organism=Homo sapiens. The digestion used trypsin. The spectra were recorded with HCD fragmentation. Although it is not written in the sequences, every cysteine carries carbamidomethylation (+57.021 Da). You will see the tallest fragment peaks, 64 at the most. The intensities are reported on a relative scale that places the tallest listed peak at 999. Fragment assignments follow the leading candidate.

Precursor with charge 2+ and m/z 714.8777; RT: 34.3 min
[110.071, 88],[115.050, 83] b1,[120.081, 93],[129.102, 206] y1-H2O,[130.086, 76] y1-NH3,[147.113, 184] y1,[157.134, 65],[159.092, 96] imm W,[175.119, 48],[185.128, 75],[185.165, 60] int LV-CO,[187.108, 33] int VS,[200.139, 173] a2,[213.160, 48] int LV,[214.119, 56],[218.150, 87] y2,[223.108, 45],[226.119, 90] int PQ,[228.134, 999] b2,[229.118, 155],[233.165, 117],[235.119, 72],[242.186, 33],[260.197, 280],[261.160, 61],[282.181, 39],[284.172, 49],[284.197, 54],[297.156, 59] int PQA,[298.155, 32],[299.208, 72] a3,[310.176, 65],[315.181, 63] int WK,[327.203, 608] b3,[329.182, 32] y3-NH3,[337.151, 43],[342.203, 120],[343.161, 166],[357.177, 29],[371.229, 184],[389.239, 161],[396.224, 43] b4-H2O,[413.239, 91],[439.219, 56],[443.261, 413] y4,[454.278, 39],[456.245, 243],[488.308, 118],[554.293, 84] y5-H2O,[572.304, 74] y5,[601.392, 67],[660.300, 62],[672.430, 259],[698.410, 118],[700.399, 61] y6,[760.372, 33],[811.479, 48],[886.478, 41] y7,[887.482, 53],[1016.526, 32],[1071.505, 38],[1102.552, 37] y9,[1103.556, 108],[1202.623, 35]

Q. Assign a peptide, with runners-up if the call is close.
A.
* [Carbamyl]-ALVSEWKEPQAK | secure, 99%